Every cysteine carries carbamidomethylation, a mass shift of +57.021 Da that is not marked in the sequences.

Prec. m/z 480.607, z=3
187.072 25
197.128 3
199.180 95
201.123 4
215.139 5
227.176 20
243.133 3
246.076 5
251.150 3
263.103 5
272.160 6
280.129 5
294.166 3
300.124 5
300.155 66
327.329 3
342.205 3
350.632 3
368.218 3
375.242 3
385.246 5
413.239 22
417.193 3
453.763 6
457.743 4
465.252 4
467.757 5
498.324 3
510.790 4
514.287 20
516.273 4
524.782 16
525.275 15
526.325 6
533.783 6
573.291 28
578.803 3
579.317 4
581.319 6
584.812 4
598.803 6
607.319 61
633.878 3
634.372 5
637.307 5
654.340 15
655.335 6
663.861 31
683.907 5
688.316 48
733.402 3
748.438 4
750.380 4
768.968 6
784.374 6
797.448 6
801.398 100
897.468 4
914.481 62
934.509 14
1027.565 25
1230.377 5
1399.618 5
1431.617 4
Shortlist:
  LLGELLLDRHNF, 0.65
  LLGELILDRHNF, 0.35
Ion assignments under the best match:
- 187.072: internal GE
- 199.180: a2
- 215.139: internal EL-CO
- 227.176: b2
- 243.133: internal EL
- 263.103: y2-NH3
- 280.129: y2
- 294.166: internal RH
- 300.155: internal LGE
- 342.205: internal LLD
- 385.246: a4
- 413.239: b4
- 457.743: y7^2
- 498.324: a5
- 514.287: y8^2
- 526.325: b5
- 573.291: y4
- 578.803: y9^2
- 598.803: y10-NH3^2
- 607.319: y10^2
- 663.861: y11^2
- 688.316: y5
- 784.374: y6-NH3
- 801.398: y6
- 914.481: y7
- 1027.565: y8

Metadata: Sample organism: Homo sapiens. The spectra were recorded with HCD fragmentation.